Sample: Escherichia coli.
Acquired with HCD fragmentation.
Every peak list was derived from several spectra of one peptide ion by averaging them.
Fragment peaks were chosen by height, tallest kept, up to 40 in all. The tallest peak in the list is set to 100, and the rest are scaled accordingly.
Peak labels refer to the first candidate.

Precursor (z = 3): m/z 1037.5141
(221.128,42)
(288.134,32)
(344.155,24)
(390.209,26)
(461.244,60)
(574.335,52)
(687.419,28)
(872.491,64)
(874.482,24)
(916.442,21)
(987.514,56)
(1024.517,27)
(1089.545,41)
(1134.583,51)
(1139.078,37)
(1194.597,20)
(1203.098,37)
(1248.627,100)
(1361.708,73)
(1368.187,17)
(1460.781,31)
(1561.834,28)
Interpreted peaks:
390.209 y4
461.244 y5 +A
574.335 y6 +I
687.419 y7 +I
872.491 y9 +NA
987.514 y10 +D
1134.583 y11 +F
1248.627 y12 +N
1361.708 y13 +I
1460.781 y14 +V
1561.834 y15 +T
1024.517 y20++
1203.098 y23++ +EVE
1194.597 y23-NH3++
288.134 b3-H2O
916.442 b9-H2O
221.128 a2
Possible sequences:
1. FTGAN(+0.98)TLEVEGEN(+0.98)GKTVINFDNAIIAAGSR 0.90
Formula: C134H212N36O49
Explained intensity: 84%
Cleavages seen: 13 of 29
Organism: Escherichia coli
Order not shown by the fragments: F1-L7, E8-E10, G11-K15, N22-A23, A27-R30